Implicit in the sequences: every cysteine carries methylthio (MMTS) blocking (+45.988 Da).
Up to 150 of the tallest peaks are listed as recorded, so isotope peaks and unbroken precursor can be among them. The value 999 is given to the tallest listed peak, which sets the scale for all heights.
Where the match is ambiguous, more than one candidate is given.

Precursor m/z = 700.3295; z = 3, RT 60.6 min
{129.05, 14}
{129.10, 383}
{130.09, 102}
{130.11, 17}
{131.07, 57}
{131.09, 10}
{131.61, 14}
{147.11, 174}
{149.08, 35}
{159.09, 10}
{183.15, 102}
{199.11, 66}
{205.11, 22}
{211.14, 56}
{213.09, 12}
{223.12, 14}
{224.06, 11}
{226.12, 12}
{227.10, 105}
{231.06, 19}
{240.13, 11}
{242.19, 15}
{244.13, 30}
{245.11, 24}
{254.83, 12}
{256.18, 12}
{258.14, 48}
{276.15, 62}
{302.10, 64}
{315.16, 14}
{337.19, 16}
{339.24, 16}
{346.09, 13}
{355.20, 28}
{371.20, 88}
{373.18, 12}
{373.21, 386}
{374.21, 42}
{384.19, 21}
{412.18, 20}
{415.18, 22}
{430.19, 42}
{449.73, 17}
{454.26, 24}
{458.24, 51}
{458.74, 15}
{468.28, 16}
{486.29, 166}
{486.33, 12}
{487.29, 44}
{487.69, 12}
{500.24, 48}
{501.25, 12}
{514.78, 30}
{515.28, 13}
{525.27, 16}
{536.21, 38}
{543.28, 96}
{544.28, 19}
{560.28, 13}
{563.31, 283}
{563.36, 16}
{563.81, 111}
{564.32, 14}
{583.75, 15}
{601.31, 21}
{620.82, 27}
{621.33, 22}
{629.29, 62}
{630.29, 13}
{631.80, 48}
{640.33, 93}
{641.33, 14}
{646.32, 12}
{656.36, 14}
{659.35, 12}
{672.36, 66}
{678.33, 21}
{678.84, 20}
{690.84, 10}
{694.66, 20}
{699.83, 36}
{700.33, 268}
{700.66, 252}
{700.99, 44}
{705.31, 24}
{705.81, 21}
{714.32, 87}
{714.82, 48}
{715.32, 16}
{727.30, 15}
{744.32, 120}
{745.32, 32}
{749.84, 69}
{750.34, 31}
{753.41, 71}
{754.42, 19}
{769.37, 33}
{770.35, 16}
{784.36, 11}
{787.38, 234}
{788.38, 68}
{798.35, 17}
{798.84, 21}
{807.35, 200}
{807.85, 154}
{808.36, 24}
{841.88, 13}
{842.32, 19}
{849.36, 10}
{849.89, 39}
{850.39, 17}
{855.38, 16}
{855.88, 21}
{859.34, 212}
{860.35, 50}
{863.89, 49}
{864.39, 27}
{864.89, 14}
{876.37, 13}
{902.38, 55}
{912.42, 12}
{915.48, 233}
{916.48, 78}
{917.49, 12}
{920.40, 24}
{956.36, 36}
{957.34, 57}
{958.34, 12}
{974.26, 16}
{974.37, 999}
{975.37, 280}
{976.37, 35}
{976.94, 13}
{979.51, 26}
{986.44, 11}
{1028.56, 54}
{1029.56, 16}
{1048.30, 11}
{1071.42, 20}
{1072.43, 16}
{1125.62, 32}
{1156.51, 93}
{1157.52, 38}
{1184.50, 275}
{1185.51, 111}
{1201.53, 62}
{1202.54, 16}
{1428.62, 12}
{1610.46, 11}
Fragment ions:
ion	m/z
y1 +K	147.11
y2 +E	276.15
y3 +P	373.21
y4 +L	486.29
y5 +D	601.31
y6 +A	672.36
y7 +D	787.38
y8 +K	915.48
y8++	458.24
y9 +L	1028.56
y9++	514.78
y10 +P	1125.62
y10++	563.31
y11++ +D	620.82
y12++ +D	678.33
b2 +RV	256.18
b3 +D	371.20
b4 +E	500.24
b5 +E	629.29
b6 +D	744.32
b7 +D	859.34
b8 +D	974.37
b8++	487.69
b9 +P	1071.42
b9++	536.21
b10 +L	1184.50
b12++ +KD	714.32
b13++ +A	749.84
b14++ +D	807.35
b15++ +L	863.89
b16++ +P	912.42
b17++ +E	976.94
y1-H2O	129.10
y1-NH3	130.09
y2-H2O	258.14
y3-H2O	355.20
y4-H2O	468.28
y7-H2O	769.37
y7-NH3	770.35
y8-NH3++	449.73
b7-NH3	842.32
b8-H2O	956.36
b8-NH3	957.34
b10-H2O++	583.75
b12-H2O++	705.31
b14-H2O++	798.35
b14-NH3++	798.84
b15-NH3++	855.38
a10	1156.51
prec-NH3+++	694.66
prec+++	700.33
int PL-CO	183.15
int PE-CO	199.11
int PL	211.14
int DP	213.09
int PE	227.10
int DD	231.06
int LK	242.19
int KD	244.13
int DAD	302.10
int KDA	315.16
int PLK	339.24
int DDD	346.09
int DADL	415.18
int KDAD	430.19
int DPLK	454.26
int PLKDAD	640.33
y1-H2O isotope	130.11
y1-NH3 isotope	131.09
y3 isotope	374.21
y8++ isotope	458.74
y4 isotope	487.29
b4 isotope	501.25
y9++ isotope	515.28
y10++ isotope	563.81
y10++ 2nd isotope	564.32
y11++ isotope	621.33
b5 isotope	630.29
int PLKDAD isotope	641.33
y12++ isotope	678.84
prec+++ isotope	700.66
b12-H2O++ isotope	705.81
b12++ isotope	714.82
b12++ 2nd isotope	715.32
b6 isotope	745.32
b13++ isotope	750.34
y7 isotope	788.38
b14++ isotope	807.85
b14++ 2nd isotope	808.36
b15-NH3++ isotope	855.88
b7 isotope	860.35
b15++ isotope	864.39
b15++ 2nd isotope	864.89
y8 isotope	916.48
b8-NH3 isotope	958.34
b8 isotope	975.37
b8 2nd isotope	976.37
y9 isotope	1029.56
b9 isotope	1072.43
a10 isotope	1157.52
b10 isotope	1185.51
Possible sequences:
- RVDEEDDDPLKDADLPEK, near certain, 99%
Calculated monoisotopic mass: 2097.9702 Da
Intensity explained: 87%
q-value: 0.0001
Protein: Mechanosensitive ion channel MscS domain-containing protein (AXG93_1774s1370, A0A176W1U8)
Location: 470-487
Species: Marchantia polymorpha
Observed mass: 2097.967 Da
Stretches of unproven order: R1-V2

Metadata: Origin (species): Marchantia polymorpha. Peptides were produced with trypsin as the protease. The instrument in this experiment was Orbitrap Exploris 480; ions were fragmented by HCD.